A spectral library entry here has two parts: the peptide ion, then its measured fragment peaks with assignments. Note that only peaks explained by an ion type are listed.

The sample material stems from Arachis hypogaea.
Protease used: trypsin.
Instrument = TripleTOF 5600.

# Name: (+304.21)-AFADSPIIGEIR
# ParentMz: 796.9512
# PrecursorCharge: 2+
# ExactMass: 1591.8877
175.120 = 6.8% y1
288.206 = 9.3% y2
348.257 = 1.7% a1
376.251 = 15.5% b1
523.316 = 7.1% b2
594.352 = 3.4% b3
709.377 = 8.7% b4
884.519 = 20.0% y8
999.533 = 4.1% y9
1006.553 = 2.6% b7
1070.573 = 6.4% y10
1217.637 = 9.2% y11
1592.883 = 100.0% precursor
Probability correct: 0.99

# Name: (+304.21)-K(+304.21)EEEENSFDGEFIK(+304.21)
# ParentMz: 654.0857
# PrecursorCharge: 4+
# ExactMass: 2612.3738
302.100 = 6.1% internal DGE
305.211 = 19.3% intact tag
433.775 = 6.2% b2^2+
451.318 = 100.0% y1
564.395 = 34.5% y2
684.377 = 12.0% b6^2+
711.463 = 13.1% y3
727.889 = 9.3% b7^2+
737.515 = 11.0% b1
858.922 = 12.5% b9^2+
887.444 = 6.9% b10^2+
951.974 = 12.8% b11^2+
995.596 = 14.8% b3
1124.632 = 9.6% b4
1225.684 = 5.9% a5
1253.677 = 12.3% b5
1436.752 = 20.2% b7-H2O
1698.824 = 6.9% b9-H2O
1884.882 = 6.3% b11-H2O
Probability correct: 0.99